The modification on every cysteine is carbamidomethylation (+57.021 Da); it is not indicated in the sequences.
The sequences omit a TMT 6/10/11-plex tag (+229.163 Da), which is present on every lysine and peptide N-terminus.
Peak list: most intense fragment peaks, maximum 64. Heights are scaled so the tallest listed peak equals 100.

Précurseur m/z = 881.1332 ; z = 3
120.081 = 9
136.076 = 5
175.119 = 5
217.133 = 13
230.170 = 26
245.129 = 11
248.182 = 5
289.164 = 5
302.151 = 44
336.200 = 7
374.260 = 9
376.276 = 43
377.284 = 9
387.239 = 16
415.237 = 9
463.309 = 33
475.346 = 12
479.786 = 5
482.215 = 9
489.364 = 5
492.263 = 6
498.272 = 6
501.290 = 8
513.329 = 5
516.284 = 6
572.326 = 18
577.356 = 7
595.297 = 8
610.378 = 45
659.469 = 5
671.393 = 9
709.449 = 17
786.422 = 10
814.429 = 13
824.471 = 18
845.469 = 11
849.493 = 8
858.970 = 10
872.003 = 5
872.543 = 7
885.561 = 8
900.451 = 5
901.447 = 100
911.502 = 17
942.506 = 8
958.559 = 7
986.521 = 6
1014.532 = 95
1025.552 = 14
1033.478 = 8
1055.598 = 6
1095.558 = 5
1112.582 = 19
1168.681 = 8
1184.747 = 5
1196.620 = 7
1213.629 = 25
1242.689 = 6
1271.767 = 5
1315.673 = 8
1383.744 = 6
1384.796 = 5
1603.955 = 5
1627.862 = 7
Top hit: AAEAVDDIPFGITSNSDVFSK (confidence 0.99)
Modifications: only the fixed ones | Chemical formula: C112[13C]8H187N25[15N]2O39 | Calculated monoisotopic mass: 2640.3689 Da | Intensity explained: 71% | Cleavages seen: 17 of 20 | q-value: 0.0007 | Taxon: Rattus norvegicus | Precursor neutral mass: 2640.378 Da
Annotation:
376.28: y1
463.31: y2
610.38: y3
709.45: y4
824.47: y5
911.50: y6
1025.55: y7
1112.58: y8
1213.63: y9
1383.74: y11
1627.86: y13
814.43: y13^2
501.29: b3
572.33: b4
671.39: b5
786.42: b6
901.45: b7
1014.53: b8
1315.67: b11
1095.56: y8-NH3
217.13: int. PF-CO
245.13: int. PF
302.15: int. PFG
415.24: int. IPFG
516.28: int. PFGIT
120.08: imm F
230.17: tag ion

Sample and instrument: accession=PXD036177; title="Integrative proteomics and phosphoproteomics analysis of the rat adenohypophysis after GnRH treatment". Derived from Rattus norvegicus. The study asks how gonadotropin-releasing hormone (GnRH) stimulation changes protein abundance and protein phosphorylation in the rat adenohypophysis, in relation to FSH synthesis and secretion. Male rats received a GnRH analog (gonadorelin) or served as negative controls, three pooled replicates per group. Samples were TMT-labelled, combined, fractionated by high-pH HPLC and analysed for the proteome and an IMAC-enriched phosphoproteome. Conditions of this sample: material: adenohypophysis; multiplexed conditions: negative control and GnRH (gonadorelin) treated. The digestion used trypsin. Fragmentation: HCD; instrument: Q Exactive HF.